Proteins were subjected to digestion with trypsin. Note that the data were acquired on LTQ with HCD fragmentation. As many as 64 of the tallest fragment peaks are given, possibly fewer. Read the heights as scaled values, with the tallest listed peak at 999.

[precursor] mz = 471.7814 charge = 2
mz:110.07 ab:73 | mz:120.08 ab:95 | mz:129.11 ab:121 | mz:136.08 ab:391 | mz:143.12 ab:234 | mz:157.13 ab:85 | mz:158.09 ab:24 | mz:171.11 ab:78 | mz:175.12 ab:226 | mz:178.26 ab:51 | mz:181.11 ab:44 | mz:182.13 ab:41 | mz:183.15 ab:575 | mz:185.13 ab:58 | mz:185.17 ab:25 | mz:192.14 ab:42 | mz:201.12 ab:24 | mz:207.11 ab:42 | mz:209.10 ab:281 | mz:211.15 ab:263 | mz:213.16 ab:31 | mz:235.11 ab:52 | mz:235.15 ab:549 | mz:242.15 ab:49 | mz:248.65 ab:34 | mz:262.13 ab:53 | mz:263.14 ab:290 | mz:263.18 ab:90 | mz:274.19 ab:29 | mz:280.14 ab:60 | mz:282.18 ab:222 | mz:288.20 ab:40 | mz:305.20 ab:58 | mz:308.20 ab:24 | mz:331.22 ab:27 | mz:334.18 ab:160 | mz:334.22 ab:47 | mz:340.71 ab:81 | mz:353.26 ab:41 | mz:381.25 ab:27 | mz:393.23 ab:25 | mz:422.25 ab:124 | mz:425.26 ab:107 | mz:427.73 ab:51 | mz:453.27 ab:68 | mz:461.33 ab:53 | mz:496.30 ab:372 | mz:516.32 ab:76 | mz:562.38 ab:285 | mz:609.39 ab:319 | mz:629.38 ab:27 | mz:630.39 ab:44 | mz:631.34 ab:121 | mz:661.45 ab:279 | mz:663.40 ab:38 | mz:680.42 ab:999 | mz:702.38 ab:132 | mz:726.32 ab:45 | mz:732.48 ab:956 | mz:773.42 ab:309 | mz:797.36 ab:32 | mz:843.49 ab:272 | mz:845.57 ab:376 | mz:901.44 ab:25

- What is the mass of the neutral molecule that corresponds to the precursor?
  Using (m/z − 1.00728) × 2, the mass is 941.548 Da.

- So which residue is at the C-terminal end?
  R, that is, arginine.

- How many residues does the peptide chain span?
  Residue count: 8.

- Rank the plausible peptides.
  VYAIAHIR
Reliability: 99%

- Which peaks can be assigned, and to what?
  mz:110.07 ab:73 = immonium H | mz:120.08 ab:95 = n/a | mz:129.11 ab:121 = n/a | mz:136.08 ab:391 = immonium Y | mz:143.12 ab:234 = n/a | mz:157.13 ab:85 = int(AI-CO) | mz:158.09 ab:24 = y_1-NH3 | mz:171.11 ab:78 = n/a | mz:175.12 ab:226 = y_1 | mz:178.26 ab:51 = n/a | mz:181.11 ab:44 = int(AH-CO) | mz:182.13 ab:41 = n/a | mz:183.15 ab:575 = n/a | mz:185.13 ab:58 = int(AI) | mz:185.17 ab:25 = n/a | mz:192.14 ab:42 = n/a | mz:201.12 ab:24 = n/a | mz:207.11 ab:42 = int(YA-CO) | mz:209.10 ab:281 = int(AH) | mz:211.15 ab:263 = n/a | mz:213.16 ab:31 = n/a | mz:235.11 ab:52 = int(YA) | mz:235.15 ab:549 = a_2 | mz:242.15 ab:49 = n/a | mz:248.65 ab:34 = y_4++ | mz:262.13 ab:53 = n/a | mz:263.14 ab:290 = b_2 | mz:263.18 ab:90 = n/a | mz:274.19 ab:29 = n/a | mz:280.14 ab:60 = n/a | mz:282.18 ab:222 = n/a | mz:288.20 ab:40 = y_2 | mz:305.20 ab:58 = y_5++ | mz:308.20 ab:24 = n/a | mz:331.22 ab:27 = n/a | mz:334.18 ab:160 = b_3 | mz:334.22 ab:47 = n/a | mz:340.71 ab:81 = y_6++ | mz:353.26 ab:41 = n/a | mz:381.25 ab:27 = n/a | mz:393.23 ab:25 = int(AIAH) | mz:422.25 ab:124 = y_7++ | mz:425.26 ab:107 = y_3 | mz:427.73 ab:51 = n/a | mz:453.27 ab:68 = n/a | mz:461.33 ab:53 = n/a | mz:496.30 ab:372 = y_4 | mz:516.32 ab:76 = n/a | mz:562.38 ab:285 = n/a | mz:609.39 ab:319 = y_5 | mz:629.38 ab:27 = n/a | mz:630.39 ab:44 = n/a | mz:631.34 ab:121 = n/a | mz:661.45 ab:279 = n/a | mz:663.40 ab:38 = y_6-NH3 | mz:680.42 ab:999 = y_6 | mz:702.38 ab:132 = n/a | mz:726.32 ab:45 = n/a | mz:732.48 ab:956 = n/a | mz:773.42 ab:309 = n/a | mz:797.36 ab:32 = n/a | mz:843.49 ab:272 = y_7 | mz:845.57 ab:376 = n/a | mz:901.44 ab:25 = n/a

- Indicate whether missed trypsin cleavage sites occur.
  None.

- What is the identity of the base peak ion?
  The peak at m/z 680.42 comes from y_6, that is, the last 6 residues (AIAHIR), charge 1+.

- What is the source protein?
  Protease II protein (ptrB, Q2KAV5), residues 498 to 505.